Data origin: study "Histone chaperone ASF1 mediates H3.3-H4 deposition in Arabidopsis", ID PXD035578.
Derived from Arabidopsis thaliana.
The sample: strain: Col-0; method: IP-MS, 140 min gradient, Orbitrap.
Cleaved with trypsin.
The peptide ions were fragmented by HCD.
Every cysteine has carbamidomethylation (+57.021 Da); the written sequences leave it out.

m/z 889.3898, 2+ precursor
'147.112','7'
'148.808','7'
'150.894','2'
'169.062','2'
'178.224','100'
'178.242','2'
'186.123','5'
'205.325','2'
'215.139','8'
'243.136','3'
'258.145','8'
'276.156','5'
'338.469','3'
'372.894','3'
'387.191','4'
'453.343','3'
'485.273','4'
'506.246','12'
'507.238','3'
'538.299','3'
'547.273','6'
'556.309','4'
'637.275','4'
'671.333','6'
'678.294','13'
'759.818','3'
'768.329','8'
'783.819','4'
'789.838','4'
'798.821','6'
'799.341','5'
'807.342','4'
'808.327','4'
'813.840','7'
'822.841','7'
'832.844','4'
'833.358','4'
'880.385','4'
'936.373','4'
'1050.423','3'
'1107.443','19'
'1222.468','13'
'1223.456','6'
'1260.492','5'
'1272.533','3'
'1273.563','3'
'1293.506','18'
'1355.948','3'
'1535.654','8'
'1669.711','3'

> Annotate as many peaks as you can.
147.112 = y1+ | 276.156 = y2+ | 506.246 = y4+ | 678.294 = y6+ | 807.342 = y7+ | 936.373 = y8+ | 1050.423 = y9+ | 1107.443 = y10+ | 1222.468 = y11+ | 1293.506 = y12+ | 1535.654 = y15+ | 768.329 = y15++ | 832.844 = y16++ | 243.136 = b2+ | 485.273 = b5+ | 556.309 = b6+ | 671.333 = b7+ | 1272.533 = b13+ | 258.145 = y2-H2O+ | 387.191 = y3-H2O+ | 759.818 = y15-NH3++ | 538.299 = b6-H2O+ | 215.139 = a2+ | 880.385 = parent-H2O++ | 186.123 = internal GK

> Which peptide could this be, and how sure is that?
LEGGKAN[Deamidated]GNEEGDTEEK
Confidence: 0.99
Runners-up: none

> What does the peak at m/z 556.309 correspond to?
For m/z 556.309, the assignment is b6+: the first 6 residues (LEGGKA), charge 1+.